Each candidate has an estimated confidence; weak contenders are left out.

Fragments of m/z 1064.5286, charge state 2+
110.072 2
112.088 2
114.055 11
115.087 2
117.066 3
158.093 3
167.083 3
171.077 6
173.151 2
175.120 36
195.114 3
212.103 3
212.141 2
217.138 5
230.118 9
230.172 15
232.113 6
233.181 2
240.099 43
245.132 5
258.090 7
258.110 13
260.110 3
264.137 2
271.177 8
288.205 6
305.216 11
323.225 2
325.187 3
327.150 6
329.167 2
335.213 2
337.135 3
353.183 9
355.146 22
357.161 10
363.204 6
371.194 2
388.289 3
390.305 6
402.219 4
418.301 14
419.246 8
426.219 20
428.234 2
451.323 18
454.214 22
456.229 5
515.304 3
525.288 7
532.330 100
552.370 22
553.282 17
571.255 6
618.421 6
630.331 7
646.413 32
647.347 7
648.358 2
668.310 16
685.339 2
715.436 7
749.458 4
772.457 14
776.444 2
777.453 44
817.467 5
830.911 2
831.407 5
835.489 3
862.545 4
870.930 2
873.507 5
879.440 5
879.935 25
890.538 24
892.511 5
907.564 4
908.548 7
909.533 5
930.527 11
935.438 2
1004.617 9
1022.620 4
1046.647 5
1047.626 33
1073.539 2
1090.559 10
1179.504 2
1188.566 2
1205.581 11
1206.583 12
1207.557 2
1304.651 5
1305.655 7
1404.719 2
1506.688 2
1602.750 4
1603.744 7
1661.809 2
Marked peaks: 451.323 y1, 552.370 y2, 715.436 y3, 772.457 y4, 873.507 y5, 930.527 y6, 1090.559 y7, 1205.581 y8, 1304.651 y9, 830.911 y12++, 879.440 y13++, 114.055 b1, 171.077 b2, 258.110 b3, 371.194 b4, 1073.539 y7-NH3, 1188.566 y8-NH3, 870.930 y13-NH3++, 240.099 b3-H2O, 353.183 b4-H2O, 230.118 a3, 355.146 int. PPC[+57.0215], 357.161 int. PC[+57.0215]V, 454.214 int. PPC[+57.0215]V, 456.229 int. PC[+57.0215]VV, 553.282 int. PPC[+57.0215]VV, 571.255 int. PC[+57.0215]VVD, 668.310 int. PPC[+57.0215]VVD, 305.216 cleaved tag, 1206.583 y8 isotope, 1305.655 y9 isotope
Likeliest peptide: [+42.0106]-AGSLPPC[+57.0215]VVDC[+57.0215]GTGYTK[+304.2071] (secure, 99%)
Modified residues: acetylation on the N-terminus, carbamidomethylation on C7, carbamidomethylation on C11 and a TMTpro tag on K17 | Formula: C85[13C]7H147N21[15N]2O30S2 | Theoretical neutral mass: 2127.0301 Da | Precursor error: +5.9 ppm | Intensity explained: 37% | Bond coverage: 14 of 16 | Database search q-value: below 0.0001 | Neutral mass: 2127.043 Da

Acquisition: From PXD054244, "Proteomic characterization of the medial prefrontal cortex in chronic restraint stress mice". Organism of origin: Mus musculus. Sample conditions: material: medial prefrontal cortex. Proteins were cut into peptides with trypsin. Run on Orbitrap Fusion Lumos.